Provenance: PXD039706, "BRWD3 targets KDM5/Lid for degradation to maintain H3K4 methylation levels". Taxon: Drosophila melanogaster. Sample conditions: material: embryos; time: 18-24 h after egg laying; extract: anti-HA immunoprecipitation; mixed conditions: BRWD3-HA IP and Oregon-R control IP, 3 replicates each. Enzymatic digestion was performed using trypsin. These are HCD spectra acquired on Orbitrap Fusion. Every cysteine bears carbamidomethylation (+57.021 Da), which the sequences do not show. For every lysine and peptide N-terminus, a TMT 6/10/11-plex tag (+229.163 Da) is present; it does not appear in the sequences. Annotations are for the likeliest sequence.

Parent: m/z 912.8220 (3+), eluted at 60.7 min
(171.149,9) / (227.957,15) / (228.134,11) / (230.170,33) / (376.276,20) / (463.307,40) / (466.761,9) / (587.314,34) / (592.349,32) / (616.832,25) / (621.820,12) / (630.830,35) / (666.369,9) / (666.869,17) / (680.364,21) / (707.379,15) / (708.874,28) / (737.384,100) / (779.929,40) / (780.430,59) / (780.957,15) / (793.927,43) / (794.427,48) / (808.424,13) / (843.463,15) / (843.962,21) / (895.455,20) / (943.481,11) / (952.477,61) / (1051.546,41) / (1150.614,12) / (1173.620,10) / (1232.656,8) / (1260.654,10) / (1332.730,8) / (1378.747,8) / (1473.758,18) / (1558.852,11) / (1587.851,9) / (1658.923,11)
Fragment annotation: 228.13 int(GGL), 230.17 cleaved tag, 376.28 y1, 463.31 y2, 587.31 b8++, 592.35 y3, 621.82 b9-H2O++, 630.83 b9++, 680.36 b10++, 707.38 y4, 708.87 b11++, 737.38 b12++, 793.93 b13++, 794.43 b13++ isotope, 808.42 y5, 843.46 b14++, 843.96 b14++ isotope, 895.46 y6, 943.48 b6-NH3, 952.48 y7, 1051.55 y8, 1150.61 y9, 1173.62 b8, 1232.66 a9, 1260.65 b9, 1473.76 b12
Peptide matches:
* NYRPAEVNSVGGLVVGSTDESK: 0.99
Modified residues: only the fixed ones | Precursor error: -2.0 ppm | Intensity explained: 74% | Cleavages seen: 14 of 21 | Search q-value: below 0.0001 | Neutral mass: 2735.444 Da